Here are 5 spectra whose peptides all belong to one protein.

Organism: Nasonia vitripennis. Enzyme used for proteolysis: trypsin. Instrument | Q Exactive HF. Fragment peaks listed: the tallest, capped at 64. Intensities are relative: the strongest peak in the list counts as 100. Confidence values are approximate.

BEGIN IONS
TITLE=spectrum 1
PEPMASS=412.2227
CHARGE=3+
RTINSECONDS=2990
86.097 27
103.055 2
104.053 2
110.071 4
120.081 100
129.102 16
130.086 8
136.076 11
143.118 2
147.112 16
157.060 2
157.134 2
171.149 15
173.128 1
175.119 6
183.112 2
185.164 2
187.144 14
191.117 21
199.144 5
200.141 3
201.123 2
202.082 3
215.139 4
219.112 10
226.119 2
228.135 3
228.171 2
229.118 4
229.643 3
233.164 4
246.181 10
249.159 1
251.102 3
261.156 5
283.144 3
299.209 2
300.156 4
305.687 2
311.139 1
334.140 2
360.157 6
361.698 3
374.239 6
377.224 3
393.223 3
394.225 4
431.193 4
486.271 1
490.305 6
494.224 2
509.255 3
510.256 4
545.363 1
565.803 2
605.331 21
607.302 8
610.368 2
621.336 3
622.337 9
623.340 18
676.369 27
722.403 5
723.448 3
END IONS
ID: SNYFLHNIVK
How sure: 0.98
Peak identities:
  147.11 y1
  246.18 y2
  610.37 y5
  305.69 y5^2
  723.45 y6
  202.08 b2
  129.10 y1-H2O
  130.09 y1-NH3
  228.17 y2-H2O
  565.80 y9-NH3^2
  86.10 immonium L/I
  110.07 immonium H
  120.08 immonium F
  136.08 immonium Y
Looks chimeric with: FADLMVK, 2+, precursor 412.22. Ions: b2 219.11, b3 334.14, y3 377.22, y4 490.31, y5 605.33, y6 676.37

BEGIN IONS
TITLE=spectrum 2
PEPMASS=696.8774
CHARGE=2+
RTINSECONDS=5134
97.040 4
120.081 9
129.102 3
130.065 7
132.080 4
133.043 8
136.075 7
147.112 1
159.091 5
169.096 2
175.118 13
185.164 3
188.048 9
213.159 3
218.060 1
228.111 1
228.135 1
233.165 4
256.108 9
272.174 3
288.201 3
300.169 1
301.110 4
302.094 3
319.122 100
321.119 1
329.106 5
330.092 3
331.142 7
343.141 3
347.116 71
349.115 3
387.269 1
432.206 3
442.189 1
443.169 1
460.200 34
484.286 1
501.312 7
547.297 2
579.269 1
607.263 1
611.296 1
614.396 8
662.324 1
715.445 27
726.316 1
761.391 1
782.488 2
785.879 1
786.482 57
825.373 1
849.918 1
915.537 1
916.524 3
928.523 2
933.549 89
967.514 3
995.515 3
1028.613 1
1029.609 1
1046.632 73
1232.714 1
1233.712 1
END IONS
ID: C[Carbamidomethyl]WLFATLNVIR
How sure: 0.99
Peak identities:
  175.12 y1
  288.20 y2
  387.27 y3
  501.31 y4
  614.40 y5
  715.45 y6
  786.48 y7
  933.55 y8
  1046.63 y9
  1232.71 y10
  347.12 b2
  460.20 b3
  607.26 b4
  484.29 y4-NH3
  915.54 y8-H2O
  916.52 y8-NH3
  1028.61 y9-H2O
  1029.61 y9-NH3
  329.11 b2-H2O
  442.19 b3-H2O
  133.04 a1
  319.12 a2
  432.21 a3
  579.27 a4
  185.16 internal-VI-CO
  213.16 internal-VI
  228.14 internal-LN
  272.17 internal-WL-CO
  300.17 internal-WL
  120.08 immonium F
  159.09 immonium W
  1233.71 y10 M+1

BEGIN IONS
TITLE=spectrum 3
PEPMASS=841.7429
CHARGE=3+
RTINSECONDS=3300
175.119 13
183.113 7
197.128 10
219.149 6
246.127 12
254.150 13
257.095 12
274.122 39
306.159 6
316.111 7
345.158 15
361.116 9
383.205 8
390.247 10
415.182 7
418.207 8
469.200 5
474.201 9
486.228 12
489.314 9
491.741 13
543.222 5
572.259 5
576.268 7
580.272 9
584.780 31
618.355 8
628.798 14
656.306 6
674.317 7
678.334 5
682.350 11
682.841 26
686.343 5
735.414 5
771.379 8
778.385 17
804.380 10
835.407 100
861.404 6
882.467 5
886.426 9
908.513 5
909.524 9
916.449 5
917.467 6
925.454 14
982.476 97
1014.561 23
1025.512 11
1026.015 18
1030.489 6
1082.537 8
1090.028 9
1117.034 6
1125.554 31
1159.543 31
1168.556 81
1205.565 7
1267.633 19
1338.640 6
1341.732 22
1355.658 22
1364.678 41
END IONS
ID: LC[Carbamidomethyl]AESIKNNEPVWFGC[Carbamidomethyl]EVSKR
How sure: 0.99
Peak identities:
  175.12 y1
  390.25 y3
  489.31 y4
  618.36 y5
  778.39 y6
  835.41 y7
  418.21 y7^2
  982.48 y8
  491.74 y8^2
  1168.56 y9
  584.78 y9^2
  1267.63 y10
  1364.68 y11
  682.84 y11^2
  804.38 y13^2
  861.40 y14^2
  925.45 y15^2
  1025.51 y17^2
  1090.03 y18^2
  1125.55 y19^2
  1205.57 y20^2
  274.12 b2
  345.16 b3
  474.20 b4
  674.32 b6
  916.45 b8
  1030.49 b9
  1159.54 b10
  580.27 b10^2
  628.80 b11^2
  1355.66 b12
  678.33 b12^2
  771.38 b13^2
  576.27 y9-NH3^2
  1117.03 y19-NH3^2
  543.22 b5-H2O
  656.31 b6-H2O
  1338.64 b12-NH3
  246.13 a2
  197.13 internal-PV
  361.12 internal-C[Carbamidomethyl]AE
  383.21 internal-PVW
  486.23 internal-KNNE
  1026.02 y17^2 M+1

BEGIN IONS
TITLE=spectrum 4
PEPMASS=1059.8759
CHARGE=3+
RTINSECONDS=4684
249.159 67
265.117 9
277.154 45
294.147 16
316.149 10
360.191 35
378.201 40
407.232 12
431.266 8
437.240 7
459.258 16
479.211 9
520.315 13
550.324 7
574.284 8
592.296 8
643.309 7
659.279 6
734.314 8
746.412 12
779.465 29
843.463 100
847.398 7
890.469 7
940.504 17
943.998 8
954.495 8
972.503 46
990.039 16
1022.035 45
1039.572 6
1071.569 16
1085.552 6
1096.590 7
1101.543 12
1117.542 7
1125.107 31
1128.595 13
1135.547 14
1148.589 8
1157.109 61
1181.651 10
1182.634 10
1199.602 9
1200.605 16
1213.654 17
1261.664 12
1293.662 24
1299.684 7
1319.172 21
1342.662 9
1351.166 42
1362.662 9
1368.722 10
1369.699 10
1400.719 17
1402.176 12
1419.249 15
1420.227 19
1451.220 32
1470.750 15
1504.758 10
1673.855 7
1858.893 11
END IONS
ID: IYTVDC[Carbamidomethyl]LGNVVGGRPTIYNNQPPELLM[Oxidation]K
How sure: 0.99
Peak identities:
  294.15 y2
  407.23 y3
  520.32 y4
  746.41 y6
  843.46 y7
  1085.55 y9
  1199.60 y10
  1362.66 y11
  1673.86 y14
  944.00 y16^2
  972.50 y17^2
  1022.04 y18^2
  1071.57 y19^2
  1128.60 y20^2
  1157.11 y21^2
  1213.65 y22^2
  1293.66 y23^2
  1351.17 y24^2
  1400.72 y25^2
  1451.22 y26^2
  277.15 b2
  378.20 b3
  592.30 b5
  1135.55 b10
  1504.76 b14
  779.47 y7-CH4SO
  954.50 y8-NH3
  940.50 y17-CH4SO^2
  990.04 y18-CH4SO^2
  1039.57 y19-CH4SO^2
  1096.59 y20-CH4SO^2
  1125.11 y21-CH4SO^2
  1148.59 y21-NH3^2
  1181.65 y22-CH4SO^2
  1261.66 y23-CH4SO^2
  1319.17 y24-CH4SO^2
  1342.66 y24-NH3^2
  360.19 b3-H2O
  459.26 b4-H2O
  574.28 b5-H2O
  734.31 b6-H2O
  847.40 b7-H2O
  1117.54 b10-H2O
  249.16 a2
  265.12 internal-YT
  316.15 internal-TVD
  437.24 internal-PPEL
  479.21 internal-YTVD
  550.32 internal-PPELL

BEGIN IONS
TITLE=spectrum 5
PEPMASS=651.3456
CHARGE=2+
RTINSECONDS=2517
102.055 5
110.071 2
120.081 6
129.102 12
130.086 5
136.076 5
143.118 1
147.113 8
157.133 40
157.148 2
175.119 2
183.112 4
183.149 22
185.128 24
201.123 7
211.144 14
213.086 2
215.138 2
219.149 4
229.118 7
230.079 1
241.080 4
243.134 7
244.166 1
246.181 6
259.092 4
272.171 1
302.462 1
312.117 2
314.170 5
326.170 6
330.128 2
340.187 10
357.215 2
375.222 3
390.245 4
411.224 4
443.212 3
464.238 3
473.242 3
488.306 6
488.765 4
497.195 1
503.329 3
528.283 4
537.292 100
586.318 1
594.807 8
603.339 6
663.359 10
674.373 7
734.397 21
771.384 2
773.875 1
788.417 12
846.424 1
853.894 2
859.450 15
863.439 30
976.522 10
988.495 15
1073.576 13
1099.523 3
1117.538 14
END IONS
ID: LDPLEAC[Carbamidomethyl]ISRK
How sure: 0.99
Peak identities:
  147.11 y1
  390.25 y3
  503.33 y4
  663.36 y5
  734.40 y6
  863.44 y7
  976.52 y8
  488.77 y8^2
  1073.58 y9
  537.29 y9^2
  594.81 y10^2
  229.12 b2
  326.17 b3
  129.10 y1-H2O
  130.09 y1-NH3
  528.28 y9-H2O^2
  201.12 a2
  183.15 internal-PL-CO
  211.14 internal-PL
  213.09 internal-DP
  215.14 internal-LE-CO
  243.13 internal-LE
  314.17 internal-LEA
  340.19 internal-PLE
  411.22 internal-PLEA
  102.06 immonium E

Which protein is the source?
Bleomycin hydrolase (100117484, A0A7M7H9Q7).

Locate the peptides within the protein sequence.
LDPLEACISRK (37-47), CWLFATLNVIR (76-86), SNYFLHNIVK (114-123), IYTVDCLGNVVGGRPTIYNNQPPELLMK (286-313), LCAESIKNNEPVWFGCEVSKR (314-334).

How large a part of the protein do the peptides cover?
18% (81 of 457 residues).